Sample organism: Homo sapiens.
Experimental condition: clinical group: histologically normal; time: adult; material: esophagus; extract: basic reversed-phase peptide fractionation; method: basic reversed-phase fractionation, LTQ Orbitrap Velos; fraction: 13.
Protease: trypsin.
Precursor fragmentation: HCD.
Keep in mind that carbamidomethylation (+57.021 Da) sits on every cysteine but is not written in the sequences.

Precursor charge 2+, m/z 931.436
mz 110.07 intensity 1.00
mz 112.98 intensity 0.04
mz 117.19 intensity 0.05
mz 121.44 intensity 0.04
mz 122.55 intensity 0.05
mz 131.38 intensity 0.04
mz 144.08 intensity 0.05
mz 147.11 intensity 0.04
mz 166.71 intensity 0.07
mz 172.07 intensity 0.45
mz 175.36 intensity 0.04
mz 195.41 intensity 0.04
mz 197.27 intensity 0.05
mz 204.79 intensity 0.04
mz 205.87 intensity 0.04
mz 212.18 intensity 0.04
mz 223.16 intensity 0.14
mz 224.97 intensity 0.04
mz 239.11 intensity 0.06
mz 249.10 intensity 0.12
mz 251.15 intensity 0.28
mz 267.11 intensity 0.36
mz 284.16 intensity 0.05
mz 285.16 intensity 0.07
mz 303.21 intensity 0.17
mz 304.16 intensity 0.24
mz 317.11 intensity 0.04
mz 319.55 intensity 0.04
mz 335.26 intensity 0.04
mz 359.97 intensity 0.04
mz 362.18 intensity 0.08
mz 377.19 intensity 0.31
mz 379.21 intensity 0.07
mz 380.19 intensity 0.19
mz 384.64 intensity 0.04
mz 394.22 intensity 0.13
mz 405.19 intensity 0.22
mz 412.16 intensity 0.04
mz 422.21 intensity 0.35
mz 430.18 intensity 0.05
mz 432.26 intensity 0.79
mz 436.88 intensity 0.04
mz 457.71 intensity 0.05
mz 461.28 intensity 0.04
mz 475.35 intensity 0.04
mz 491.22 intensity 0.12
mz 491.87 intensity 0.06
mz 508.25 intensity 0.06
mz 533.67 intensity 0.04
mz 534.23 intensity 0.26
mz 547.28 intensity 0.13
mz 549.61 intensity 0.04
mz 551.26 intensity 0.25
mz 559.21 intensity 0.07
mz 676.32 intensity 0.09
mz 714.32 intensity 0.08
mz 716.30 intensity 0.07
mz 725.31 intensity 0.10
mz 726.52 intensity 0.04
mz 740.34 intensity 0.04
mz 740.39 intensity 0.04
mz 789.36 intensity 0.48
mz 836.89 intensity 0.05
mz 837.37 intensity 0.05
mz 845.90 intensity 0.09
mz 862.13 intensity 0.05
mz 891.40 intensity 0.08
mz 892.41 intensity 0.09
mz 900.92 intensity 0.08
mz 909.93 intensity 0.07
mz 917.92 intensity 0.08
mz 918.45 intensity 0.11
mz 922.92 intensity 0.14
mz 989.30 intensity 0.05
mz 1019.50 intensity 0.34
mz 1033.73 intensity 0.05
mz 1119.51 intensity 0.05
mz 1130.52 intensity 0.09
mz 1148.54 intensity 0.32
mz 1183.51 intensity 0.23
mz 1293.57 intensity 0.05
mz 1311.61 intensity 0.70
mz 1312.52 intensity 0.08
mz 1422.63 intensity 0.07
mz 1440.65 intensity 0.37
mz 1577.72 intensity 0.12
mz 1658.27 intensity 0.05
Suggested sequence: (carb)-QLHEYETELEDERK (confident)
Modifications: carbamylation on the N-terminus
Calculated mass: 1860.8490 Da
Backbone bonds with an ion: 12 of 13
From protein: Myosin-11 (MYH11, P35749)
Position in protein: 1597-1610
Measured neutral mass: 1860.857 Da
Order not shown by the fragments: E8-L9
Peak annotations: immonium H (110.07); a1 (144.08); y1 (147.11); b1 (172.07); internal-LH-CO (223.16); internal-HE-CO (239.11); internal-HE-H2O (249.10); internal-LH (251.15); internal-HE (267.11); b2 (285.16); y2 (303.21); internal-LHE-H2O (362.18); internal-LHE (380.19); a3 (394.22); b3-NH3 (405.19); b3 (422.21); y3 (432.26); b4-NH3 (534.23); y4 (547.28); b4 (551.26); internal-HEYE (559.21); y5 (676.32); b5 (714.32); y12 2+ (789.36); y13-H2O 2+ (836.89); y13 2+ (845.90); y7 (918.45); precursor-NH3 2+ (922.92); y8 (1019.50); y9-H2O (1130.52); y9 (1148.54); y10 (1311.61); y11-H2O (1422.63); y11 (1440.65); y12 (1577.72)